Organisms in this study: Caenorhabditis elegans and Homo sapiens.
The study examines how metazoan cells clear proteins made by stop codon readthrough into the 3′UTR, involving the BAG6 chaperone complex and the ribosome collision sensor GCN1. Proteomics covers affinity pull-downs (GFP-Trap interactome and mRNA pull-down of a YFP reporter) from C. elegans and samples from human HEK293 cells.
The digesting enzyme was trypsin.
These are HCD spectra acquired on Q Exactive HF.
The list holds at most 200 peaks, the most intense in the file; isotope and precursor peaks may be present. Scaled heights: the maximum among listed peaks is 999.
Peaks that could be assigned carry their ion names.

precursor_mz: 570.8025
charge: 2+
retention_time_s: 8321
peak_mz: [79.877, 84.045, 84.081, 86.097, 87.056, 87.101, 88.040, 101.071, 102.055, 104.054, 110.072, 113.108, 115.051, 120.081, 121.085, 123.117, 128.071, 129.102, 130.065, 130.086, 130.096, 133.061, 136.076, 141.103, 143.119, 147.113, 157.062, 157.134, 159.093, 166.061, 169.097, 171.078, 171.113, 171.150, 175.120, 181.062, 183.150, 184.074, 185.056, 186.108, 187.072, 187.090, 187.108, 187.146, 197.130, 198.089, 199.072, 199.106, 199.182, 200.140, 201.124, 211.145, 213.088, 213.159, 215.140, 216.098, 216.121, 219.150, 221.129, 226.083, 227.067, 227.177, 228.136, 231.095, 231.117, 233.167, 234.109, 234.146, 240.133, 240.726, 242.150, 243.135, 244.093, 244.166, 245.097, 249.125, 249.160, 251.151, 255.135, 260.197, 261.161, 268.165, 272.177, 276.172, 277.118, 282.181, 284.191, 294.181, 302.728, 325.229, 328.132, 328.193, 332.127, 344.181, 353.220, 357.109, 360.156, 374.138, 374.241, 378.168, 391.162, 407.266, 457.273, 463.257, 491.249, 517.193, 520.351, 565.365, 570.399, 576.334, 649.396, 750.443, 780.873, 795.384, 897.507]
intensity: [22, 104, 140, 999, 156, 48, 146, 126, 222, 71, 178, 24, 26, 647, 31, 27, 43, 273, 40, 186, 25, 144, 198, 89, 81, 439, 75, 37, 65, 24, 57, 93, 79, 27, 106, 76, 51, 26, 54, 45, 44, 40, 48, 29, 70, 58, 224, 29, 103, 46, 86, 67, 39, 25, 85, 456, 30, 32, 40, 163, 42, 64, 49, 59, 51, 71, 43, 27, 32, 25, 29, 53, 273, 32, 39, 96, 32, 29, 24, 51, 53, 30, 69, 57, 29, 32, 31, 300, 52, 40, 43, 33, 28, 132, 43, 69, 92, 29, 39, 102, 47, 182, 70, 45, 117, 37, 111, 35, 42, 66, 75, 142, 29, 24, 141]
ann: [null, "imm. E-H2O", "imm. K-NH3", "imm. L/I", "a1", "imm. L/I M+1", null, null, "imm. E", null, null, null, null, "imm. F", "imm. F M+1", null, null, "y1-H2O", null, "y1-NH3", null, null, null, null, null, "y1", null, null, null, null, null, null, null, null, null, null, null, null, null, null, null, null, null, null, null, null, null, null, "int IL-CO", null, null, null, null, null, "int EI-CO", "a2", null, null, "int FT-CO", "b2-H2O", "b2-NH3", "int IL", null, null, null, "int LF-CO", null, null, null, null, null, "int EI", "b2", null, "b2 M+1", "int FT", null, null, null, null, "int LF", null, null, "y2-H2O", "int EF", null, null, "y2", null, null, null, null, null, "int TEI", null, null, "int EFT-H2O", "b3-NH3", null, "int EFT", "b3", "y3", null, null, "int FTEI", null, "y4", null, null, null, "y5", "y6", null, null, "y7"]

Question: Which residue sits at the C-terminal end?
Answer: Lysine (K)

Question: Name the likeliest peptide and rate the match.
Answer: NEFTEILFK 99%